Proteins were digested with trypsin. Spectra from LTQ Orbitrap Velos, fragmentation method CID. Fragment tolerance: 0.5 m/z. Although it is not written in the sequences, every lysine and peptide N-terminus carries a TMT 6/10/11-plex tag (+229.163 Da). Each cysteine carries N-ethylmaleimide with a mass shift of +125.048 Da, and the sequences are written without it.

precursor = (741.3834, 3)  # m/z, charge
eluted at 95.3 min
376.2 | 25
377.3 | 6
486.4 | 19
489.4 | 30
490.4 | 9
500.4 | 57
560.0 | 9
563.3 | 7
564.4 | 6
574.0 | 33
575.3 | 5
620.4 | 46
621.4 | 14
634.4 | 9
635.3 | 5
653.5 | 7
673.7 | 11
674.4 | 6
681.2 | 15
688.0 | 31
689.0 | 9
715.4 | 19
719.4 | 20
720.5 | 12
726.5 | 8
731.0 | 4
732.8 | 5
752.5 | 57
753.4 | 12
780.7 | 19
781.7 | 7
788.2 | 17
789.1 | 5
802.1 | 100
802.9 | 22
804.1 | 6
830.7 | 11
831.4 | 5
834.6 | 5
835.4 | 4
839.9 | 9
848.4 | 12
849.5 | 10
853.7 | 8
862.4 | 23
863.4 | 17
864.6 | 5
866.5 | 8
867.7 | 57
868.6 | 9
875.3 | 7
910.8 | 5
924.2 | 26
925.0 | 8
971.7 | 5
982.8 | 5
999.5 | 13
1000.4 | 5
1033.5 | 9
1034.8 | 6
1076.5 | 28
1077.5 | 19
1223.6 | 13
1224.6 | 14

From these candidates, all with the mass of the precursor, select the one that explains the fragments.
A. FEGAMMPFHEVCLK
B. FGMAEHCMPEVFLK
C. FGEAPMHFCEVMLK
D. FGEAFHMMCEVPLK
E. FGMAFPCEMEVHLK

Result: C, FGEAPMHFCEVMLK. Matches among the b and y ions: 9 for A, 6 for B, 21 for C, 9 for D and 6 for E.

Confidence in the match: 0.99
Marked peaks:
802.1 → b11^2+
867.7 → b12^2+
500.4 → b7^2+
752.5 → b10^2+
620.4 → y3
574.0 → b8^2+
688.0 → b9^2+
489.4 → y2
1076.5 → y6
924.2 → b13^2+
376.2 → y1
862.4 → b6
719.4 → y4
1077.5 → y6 13C
681.2 → y8^2+
621.4 → y3 13C
1223.6 → y7
999.5 → b7
848.4 → y5
830.7 → y11^2+
490.4 → y2 13C
634.4 → b4
563.3 → b3
1000.4 → b7 13C
831.4 → y5-NH3